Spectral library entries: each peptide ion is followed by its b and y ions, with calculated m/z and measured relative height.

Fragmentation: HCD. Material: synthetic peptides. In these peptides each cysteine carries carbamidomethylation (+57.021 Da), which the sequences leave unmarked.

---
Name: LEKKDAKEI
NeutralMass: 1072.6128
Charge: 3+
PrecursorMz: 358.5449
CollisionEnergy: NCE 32
m_z: [243.134,703.398,471.766,132.102,416.250,389.239,480.772,575.304,460.277,685.388,407.245,352.203,261.145,614.351,371.229,831.493,307.679,813.483]
int: [1.00,0.73,0.73,0.41,0.37,0.37,0.34,0.34,0.30,0.13,0.12,0.07,0.06,0.04,0.03,0.02,0.02,0.02]
ann: ["b2","y6","b8(2+)","y1","y7(2+)","y3","y8(2+)","y5","y4","b6","b7(2+)","y6(2+)","y2","b5","b3","y7","b5(2+)","b7"]

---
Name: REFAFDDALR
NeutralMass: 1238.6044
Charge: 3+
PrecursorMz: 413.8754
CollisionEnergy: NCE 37
m_z: [504.257,359.240,175.119,433.219,474.267,589.294,286.151,288.203,651.325,736.362]
int: [1.00,0.83,0.74,0.63,0.62,0.56,0.32,0.23,0.07,0.06]
ann: ["b4","y3","y1","b3","y4","y5","b2","y2","b5","y6"]

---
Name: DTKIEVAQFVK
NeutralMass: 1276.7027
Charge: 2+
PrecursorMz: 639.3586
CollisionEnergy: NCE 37
m_z: [820.456,933.540,147.113,393.250,592.345,458.261,246.181,691.414,521.308,345.177,531.321,587.304,686.372,885.468,757.409,217.082,1061.635,379.208,581.845,1032.536,343.690,346.211,1131.604]
int: [1.00,0.83,0.65,0.63,0.53,0.44,0.42,0.39,0.25,0.21,0.17,0.17,0.16,0.13,0.13,0.12,0.08,0.06,0.04,0.03,0.01,0.01,0.01]
ann: ["y7","y8","y1","y3","y5","b4","y2","y6","y4","b3","y9(2+)","b5","b6","b8","b7","b2","y9","b7(2+)","y10(2+)","b9","b6(2+)","y6(2+)","b10"]

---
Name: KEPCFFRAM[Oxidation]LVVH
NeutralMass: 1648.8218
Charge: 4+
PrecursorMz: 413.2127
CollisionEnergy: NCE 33
m_z: [156.077,255.145,494.773,515.228,258.145,421.239,568.308,355.198,354.214,518.755,467.298,483.237,592.273,662.297,379.208,685.370,648.323,464.902,648.815,177.610]
int: [1.00,0.16,0.14,0.12,0.06,0.05,0.05,0.04,0.03,0.02,0.01,0.01,0.01,0.01,0.01,0.01,0.01,0.01,0.01,0.01]
ann: ["y1","y2","y8(2+)","b4","b2","y7(2+)","y9(2+)","b3","y3","b8(2+)","y4","b7(2+)","b9(2+)","b5","y9(3+)","y6","y10(2+)","y11(3+)","b10(2+)","y3(2+)"]

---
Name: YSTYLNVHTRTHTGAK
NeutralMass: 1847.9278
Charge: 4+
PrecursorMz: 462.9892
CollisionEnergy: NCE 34
m_z: [667.868,611.326,749.400,504.770,147.113,554.305,376.219,275.171,1008.533,871.474,436.241,251.103,499.936,614.326,218.150,445.581,770.427,513.278,799.924,1107.602,336.849,352.150,385.717]
int: [1.00,0.73,0.42,0.31,0.28,0.21,0.14,0.14,0.13,0.13,0.11,0.09,0.06,0.06,0.06,0.05,0.05,0.04,0.03,0.02,0.02,0.02,0.02]
ann: ["y12(2+)","y11(2+)","y13(2+)","y9(2+)","y1","y10(2+)","y4","y3","y9","y8","y8(2+)","b2","y13(3+)","y6","y2","y12(3+)","y7","y5","y14(2+)","y10","y9(3+)","b3","y7(2+)"]

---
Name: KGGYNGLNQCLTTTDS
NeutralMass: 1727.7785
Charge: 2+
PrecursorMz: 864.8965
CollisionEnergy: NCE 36
m_z: [690.357,804.400,577.273,221.077,466.733,322.124,520.251,402.704,186.124,106.050,243.145,406.208,546.748,423.172]
int: [1.00,0.88,0.72,0.64,0.43,0.35,0.32,0.31,0.30,0.26,0.23,0.22,0.19,0.15]
ann: ["b7","b8","b6","y2","b9(2+)","y3","b5","b8(2+)","b2","y1","b3","b4","b10(2+)","y4"]

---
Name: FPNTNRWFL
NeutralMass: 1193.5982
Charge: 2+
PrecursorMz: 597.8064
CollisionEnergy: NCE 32
m_z: [950.484,524.272,836.441,1047.537,735.394,458.725,916.442,245.128,279.170,132.102,730.363,621.351,532.259,365.685,359.171]
int: [1.00,0.78,0.43,0.35,0.17,0.17,0.14,0.11,0.10,0.09,0.06,0.06,0.03,0.03,0.02]
ann: ["y7","y8(2+)","y6","y8","y5","b7(2+)","b7","b2","y2","y1","b6","y4","b8(2+)","b6(2+)","b3"]

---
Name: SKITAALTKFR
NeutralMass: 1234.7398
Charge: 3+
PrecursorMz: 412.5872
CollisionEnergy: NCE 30
m_z: [454.272,551.330,510.814,216.134,403.748,806.488,450.282,368.229,735.451,664.414,322.187,329.218,907.536,332.711,572.340,276.169,175.119,501.303,225.645,685.424,430.266,574.861,286.674,251.155,393.740,786.472,215.637]
int: [1.00,0.88,0.65,0.57,0.47,0.41,0.40,0.38,0.33,0.33,0.33,0.26,0.22,0.19,0.19,0.19,0.16,0.08,0.04,0.03,0.03,0.02,0.01,0.01,0.01,0.01,0.01]
ann: ["y8(2+)","y4","y9(2+)","b2","y7(2+)","y7","y3","y6(2+)","y6","y5","y2","b3","y8","y5(2+)","b6","y4(2+)","y1","b5","y3(2+)","b7","b4","y10(2+)","b6(2+)","b5(2+)","b8(2+)","b8","b4(2+)"]

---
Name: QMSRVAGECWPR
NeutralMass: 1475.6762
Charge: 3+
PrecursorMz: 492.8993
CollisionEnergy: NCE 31
m_z: [609.296,618.282,272.172,804.346,458.251,674.816,175.119,747.324,309.644,875.383,974.451,565.780,602.308]
int: [1.00,0.63,0.54,0.46,0.43,0.41,0.40,0.11,0.11,0.10,0.09,0.04,0.04]
ann: ["y10(2+)","y4","y2","y6","y3","y11(2+)","y1","y5","y4(2+)","y7","y8","y9(2+)","b5"]

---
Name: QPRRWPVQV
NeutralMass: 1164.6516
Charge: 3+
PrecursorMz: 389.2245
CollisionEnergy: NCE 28
m_z: [460.764,524.794,118.086,411.230,362.704,269.664,519.304,538.321,246.145]
int: [1.00,0.61,0.24,0.09,0.06,0.03,0.03,0.02,0.01]
ann: ["b7(2+)","b8(2+)","y1","b6(2+)","b5(2+)","b4(2+)","y8(2+)","b4","y2"]